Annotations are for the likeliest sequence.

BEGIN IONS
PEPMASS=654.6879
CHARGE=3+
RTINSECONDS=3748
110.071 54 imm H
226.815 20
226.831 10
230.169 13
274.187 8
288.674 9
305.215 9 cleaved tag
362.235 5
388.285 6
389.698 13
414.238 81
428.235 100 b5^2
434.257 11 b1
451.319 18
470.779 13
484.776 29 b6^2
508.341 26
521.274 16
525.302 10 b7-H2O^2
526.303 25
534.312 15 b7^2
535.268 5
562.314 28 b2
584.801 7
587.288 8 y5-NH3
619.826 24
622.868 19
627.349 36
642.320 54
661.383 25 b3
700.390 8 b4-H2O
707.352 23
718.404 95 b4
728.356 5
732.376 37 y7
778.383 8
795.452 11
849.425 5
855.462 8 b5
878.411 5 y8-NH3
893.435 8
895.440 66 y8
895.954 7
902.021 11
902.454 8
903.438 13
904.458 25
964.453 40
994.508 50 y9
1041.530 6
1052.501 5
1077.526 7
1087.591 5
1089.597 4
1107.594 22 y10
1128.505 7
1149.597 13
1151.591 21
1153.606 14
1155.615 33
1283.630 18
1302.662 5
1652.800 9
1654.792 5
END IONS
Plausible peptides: {"(tmtpro)-EQVGHLVYGAPFANR": "99%"}
Elemental formula: C83[13C]7H137N23[15N]2O24; Explained intensity: 45%; Cleavages seen: 8 of 14; Organism: Bdellovibrio bacteriovorus; Precursor neutral mass: 1961.042 Da; Order not shown by the fragments: G9-R15

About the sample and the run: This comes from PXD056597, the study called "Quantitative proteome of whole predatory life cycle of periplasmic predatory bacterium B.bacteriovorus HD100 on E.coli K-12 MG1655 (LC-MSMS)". Derived from Bdellovibrio bacteriovorus HD100. Conditions of this sample: strain: HD100 and K-12 MG1655; material: cell pellet; genotype: wild type; medium: Ca/HEPES buffer. Enzyme used for proteolysis: trypsin. Acquisition instrument: Orbitrap Fusion Lumos.